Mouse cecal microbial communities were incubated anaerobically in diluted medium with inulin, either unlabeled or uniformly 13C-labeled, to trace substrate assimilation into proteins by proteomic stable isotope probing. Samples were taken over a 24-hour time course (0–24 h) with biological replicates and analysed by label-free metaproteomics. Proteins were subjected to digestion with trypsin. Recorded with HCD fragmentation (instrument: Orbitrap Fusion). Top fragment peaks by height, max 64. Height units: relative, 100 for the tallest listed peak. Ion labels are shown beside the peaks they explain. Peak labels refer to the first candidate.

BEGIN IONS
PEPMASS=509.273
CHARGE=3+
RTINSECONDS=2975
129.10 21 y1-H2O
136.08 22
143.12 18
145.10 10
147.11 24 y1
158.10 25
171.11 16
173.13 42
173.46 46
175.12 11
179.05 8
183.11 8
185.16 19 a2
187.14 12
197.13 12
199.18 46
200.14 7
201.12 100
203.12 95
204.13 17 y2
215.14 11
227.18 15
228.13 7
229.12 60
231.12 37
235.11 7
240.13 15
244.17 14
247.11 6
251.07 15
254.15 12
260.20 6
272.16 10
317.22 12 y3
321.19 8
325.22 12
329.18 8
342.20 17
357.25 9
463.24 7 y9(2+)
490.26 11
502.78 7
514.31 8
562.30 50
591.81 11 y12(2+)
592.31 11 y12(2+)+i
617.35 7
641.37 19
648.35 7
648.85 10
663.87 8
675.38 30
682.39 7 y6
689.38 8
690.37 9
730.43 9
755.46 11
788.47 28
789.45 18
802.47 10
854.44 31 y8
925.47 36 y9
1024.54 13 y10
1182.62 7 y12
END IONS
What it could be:
* VIMGTVAGDLHDIGK (likely)
* VMIGTVAGDLHDIGK (unlikely)
Two adjacent residues could be the other way round.